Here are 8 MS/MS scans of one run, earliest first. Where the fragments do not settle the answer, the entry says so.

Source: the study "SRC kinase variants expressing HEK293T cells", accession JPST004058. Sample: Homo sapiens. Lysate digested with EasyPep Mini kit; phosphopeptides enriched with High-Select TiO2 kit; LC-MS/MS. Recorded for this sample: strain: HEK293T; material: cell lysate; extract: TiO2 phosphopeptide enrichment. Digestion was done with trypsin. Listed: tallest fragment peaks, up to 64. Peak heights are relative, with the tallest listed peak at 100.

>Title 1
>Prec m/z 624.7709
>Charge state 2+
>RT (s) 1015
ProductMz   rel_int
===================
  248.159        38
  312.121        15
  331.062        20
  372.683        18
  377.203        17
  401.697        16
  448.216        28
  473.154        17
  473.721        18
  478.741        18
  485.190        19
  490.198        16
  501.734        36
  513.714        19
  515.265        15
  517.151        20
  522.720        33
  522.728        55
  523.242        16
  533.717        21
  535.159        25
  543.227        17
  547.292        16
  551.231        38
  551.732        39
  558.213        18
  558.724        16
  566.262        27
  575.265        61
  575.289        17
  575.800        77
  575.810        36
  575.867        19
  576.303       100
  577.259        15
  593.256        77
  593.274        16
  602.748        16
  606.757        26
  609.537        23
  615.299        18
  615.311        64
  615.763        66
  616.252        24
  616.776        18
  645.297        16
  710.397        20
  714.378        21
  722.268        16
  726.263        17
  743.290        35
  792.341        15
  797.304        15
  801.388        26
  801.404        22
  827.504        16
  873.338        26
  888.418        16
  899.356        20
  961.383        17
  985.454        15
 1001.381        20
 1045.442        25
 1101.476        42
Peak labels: 248.16: y(2) +TK; 377.20: y(3) +E; 615.31: y(5) +TH; 714.38: y(6) +V; 522.72: y(8)++ +SY(+79.97); 1101.48: y(9) +G; 551.23: y(9)++; 535.16: b(4); 1001.38: b(8); 513.71: y(8)-H2O++; 517.15: b(4)-H2O; 615.76: precursor-H2O++; 616.25: precursor-NH3++; 551.73: y(9)++ isotope
Putative peptide: FGSY(+79.97)VTHETK - firm

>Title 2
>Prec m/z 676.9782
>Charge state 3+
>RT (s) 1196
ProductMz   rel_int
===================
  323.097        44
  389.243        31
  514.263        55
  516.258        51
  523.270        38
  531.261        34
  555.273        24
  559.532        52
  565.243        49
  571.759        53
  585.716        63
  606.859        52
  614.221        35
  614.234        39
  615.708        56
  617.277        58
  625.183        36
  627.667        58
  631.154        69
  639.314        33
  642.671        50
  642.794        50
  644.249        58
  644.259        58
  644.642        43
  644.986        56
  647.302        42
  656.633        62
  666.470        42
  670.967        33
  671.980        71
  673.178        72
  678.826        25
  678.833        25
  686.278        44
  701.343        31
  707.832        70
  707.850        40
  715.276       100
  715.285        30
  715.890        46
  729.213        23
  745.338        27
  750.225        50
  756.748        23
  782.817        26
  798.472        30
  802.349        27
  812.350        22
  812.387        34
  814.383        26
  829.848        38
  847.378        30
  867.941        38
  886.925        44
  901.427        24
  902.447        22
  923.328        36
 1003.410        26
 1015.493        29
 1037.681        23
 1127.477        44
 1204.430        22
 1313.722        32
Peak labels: 614.23: y(5); 715.28: y(6) +T; 1127.48: y(11); 745.34: b(7); 802.35: b(8) +G; 901.43: b(9) +V; 707.85: b(15)++; 516.26: y(5)-H3PO4; 670.97: precursor-NH3+++
Putative peptide: KEDGSEVGVGGAQVTGS(+79.97)NTR with an M+1 precursor - speculative; KEDGSEVGVGGAQVTGSNT(+79.97)R with an M+1 precursor - speculative

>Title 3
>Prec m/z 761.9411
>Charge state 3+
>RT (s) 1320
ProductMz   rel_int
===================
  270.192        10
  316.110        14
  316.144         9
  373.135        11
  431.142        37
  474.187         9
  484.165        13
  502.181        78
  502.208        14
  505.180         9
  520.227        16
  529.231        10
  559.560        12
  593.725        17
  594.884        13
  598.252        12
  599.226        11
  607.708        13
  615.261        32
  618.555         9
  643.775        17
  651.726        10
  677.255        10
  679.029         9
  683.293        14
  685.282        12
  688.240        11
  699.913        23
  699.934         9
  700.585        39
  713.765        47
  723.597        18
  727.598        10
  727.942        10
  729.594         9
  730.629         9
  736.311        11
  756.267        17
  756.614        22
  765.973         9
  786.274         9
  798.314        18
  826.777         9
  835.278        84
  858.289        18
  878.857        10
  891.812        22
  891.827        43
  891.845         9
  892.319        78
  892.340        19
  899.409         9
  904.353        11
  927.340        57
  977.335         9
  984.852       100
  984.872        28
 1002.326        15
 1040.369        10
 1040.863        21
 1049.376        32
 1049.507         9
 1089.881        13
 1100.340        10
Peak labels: 520.23: y(4); 683.29: y(5) +Y; 798.31: y(6) +D; 713.77: y(11)++; 835.28: y(12)++ +Y(+79.97); 891.83: y(13)++ +I; 927.34: y(14)++ +A; 984.85: y(15)++ +D; 1049.38: y(16)++ +E; 723.60: y(17)+++ +A; 316.11: b(3) +DAE; 431.14: b(4) +D; 502.18: b(5) +A; 615.26: b(6) +I; 858.29: b(7) +Y(+79.97); 593.73: b(10)++ +GRN(+0.98); 826.78: y(12)-NH3++; 1040.37: y(16)-H2O++; 1040.86: y(16)-NH3++; 484.17: b(5)-H2O; 474.19: a(5); 756.27: precursor-NH3+++
Putative peptide: DAEDAIY(+79.97)GRN(+0.98)GY(+79.97)DYGQC(+57.02)R - fair

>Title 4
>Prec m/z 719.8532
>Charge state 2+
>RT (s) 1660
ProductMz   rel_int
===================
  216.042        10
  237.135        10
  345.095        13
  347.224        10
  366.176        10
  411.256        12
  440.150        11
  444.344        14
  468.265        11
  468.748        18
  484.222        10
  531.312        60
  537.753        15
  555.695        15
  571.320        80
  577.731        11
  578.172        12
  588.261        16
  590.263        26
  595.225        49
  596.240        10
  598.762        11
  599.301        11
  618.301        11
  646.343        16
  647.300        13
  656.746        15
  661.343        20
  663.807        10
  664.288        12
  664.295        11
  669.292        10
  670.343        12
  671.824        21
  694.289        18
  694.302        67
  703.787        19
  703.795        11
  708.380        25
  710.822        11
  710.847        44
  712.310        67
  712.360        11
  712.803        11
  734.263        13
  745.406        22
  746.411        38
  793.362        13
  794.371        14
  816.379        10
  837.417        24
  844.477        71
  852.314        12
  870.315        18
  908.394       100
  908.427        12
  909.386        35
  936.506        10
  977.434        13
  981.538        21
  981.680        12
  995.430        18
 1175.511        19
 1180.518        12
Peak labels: 347.22: y(3) +TVK; 531.31: y(5) +SP; 646.34: y(6) +D; 745.41: y(7) +V; 844.48: y(8) +V; 981.54: y(9) +H; 595.23: b(4); 694.30: b(5) +V; 793.36: b(6) +V; 908.39: b(7) +D; 995.43: b(8) +S; 440.15: b(3)-H2O; 1175.51: b(10)-H2O; 588.26: b(10)-H2O++; 216.04: a(1); 710.85: precursor-H2O++
Putative peptide: Y(+79.97)TLHVVDSPTVK - firm

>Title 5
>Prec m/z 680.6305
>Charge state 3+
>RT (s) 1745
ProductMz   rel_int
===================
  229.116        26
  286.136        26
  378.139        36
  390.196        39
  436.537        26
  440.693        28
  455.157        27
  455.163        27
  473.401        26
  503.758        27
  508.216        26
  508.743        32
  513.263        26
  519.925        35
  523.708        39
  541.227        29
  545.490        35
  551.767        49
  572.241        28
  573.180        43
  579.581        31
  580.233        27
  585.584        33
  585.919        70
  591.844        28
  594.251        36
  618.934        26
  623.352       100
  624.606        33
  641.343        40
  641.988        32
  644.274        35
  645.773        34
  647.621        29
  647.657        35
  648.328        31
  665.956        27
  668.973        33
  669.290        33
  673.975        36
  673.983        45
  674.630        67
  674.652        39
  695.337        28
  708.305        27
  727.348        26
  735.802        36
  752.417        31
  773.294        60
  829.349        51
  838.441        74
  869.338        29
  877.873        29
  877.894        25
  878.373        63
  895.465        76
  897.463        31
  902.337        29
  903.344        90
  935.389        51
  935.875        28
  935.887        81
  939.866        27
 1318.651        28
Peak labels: none made
Putative peptide: unassigned

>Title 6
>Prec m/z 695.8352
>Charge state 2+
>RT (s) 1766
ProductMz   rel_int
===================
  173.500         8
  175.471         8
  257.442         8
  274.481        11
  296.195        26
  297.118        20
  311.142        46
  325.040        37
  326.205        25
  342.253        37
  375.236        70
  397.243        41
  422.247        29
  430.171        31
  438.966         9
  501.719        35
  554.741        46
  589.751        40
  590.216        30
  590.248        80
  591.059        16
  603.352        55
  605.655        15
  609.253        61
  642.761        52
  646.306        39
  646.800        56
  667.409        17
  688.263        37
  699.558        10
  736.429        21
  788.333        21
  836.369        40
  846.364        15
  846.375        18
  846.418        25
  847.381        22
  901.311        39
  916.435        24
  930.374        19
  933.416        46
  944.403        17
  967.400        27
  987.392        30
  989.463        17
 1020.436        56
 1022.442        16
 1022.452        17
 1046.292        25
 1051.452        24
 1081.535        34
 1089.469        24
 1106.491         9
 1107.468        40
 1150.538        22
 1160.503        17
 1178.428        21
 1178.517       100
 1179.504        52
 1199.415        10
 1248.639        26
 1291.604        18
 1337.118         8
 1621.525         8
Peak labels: 375.24: y(3) +TVR; 603.35: y(5) +DL; 846.38: y(6) +Y(+79.97); 933.42: y(7) +S; 1020.44: y(8) +S; 1107.47: y(9) +S; 1178.52: y(10) +A; 589.75: y(10)++; 1291.60: y(11) +L; 646.31: y(11)++; 788.33: b(7); 501.72: y(8)-H2O++; 1089.47: y(9)-H2O; 1160.50: y(10)-H2O
Putative peptide: VLASSSY(+79.97)DLTVR - firm

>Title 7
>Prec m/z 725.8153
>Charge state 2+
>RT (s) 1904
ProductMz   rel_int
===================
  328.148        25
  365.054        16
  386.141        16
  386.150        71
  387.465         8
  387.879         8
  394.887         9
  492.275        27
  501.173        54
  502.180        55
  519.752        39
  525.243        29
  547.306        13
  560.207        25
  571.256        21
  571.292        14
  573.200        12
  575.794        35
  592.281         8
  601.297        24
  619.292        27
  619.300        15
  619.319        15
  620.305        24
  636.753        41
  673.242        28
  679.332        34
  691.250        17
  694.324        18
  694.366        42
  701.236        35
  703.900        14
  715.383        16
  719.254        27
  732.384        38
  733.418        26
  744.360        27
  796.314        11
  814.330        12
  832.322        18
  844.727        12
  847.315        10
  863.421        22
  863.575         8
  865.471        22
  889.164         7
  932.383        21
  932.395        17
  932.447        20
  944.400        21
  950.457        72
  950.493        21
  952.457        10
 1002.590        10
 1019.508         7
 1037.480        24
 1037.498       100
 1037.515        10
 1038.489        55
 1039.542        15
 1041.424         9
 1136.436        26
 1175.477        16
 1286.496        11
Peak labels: 619.30: y(5); 732.38: y(6) +I; 863.42: y(7) +M; 950.46: y(8) +S; 1037.50: y(9) +S; 575.79: y(10)++ +I; 501.17: b(4); 719.25: b(6) +SM; 832.32: b(7) +I; 1175.48: b(10) +QSQ; 601.30: y(5)-H2O; 932.45: y(8)-H2O; 701.24: b(6)-H2O; 814.33: b(7)-H2O; 1286.50: b(11)-H2O; 386.15: a(3); 691.25: a(6)
Putative peptide: Y(+79.97)GISSMIQSQEK - firm

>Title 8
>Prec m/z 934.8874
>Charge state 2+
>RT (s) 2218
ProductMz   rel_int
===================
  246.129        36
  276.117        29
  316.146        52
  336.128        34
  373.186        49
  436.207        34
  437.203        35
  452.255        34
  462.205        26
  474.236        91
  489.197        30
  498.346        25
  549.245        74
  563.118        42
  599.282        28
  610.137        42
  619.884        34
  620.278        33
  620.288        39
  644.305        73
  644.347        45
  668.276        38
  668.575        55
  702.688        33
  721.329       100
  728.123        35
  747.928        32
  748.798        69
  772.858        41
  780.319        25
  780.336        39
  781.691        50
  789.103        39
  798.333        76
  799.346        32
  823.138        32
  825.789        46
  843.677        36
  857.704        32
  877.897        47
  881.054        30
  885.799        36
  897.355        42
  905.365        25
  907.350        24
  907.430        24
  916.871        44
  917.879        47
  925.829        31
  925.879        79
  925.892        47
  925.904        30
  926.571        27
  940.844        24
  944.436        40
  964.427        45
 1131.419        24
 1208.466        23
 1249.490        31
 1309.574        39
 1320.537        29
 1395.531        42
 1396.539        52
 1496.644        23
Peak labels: 549.25: y(4); 620.28: y(5) +A; 721.33: y(6) +T; 964.43: y(8) +GW; 1395.53: y(11) +STY(+79.97); 748.80: y(12)++ +T; 798.33: y(13)++ +V; 373.19: b(3) +C(+57.02)IV; 474.24: b(4) +T; 1249.49: b(10); 1320.54: b(11) +A; 644.31: b(6)-H2O; 246.13: a(2); 925.88: precursor-H2O++; 1396.54: y(11) isotope
Putative peptide: C(+57.02)IVTSTY(+79.97)GWTANMER - fair; C(+57.02)IVTS(+79.97)TYGWTANMER - speculative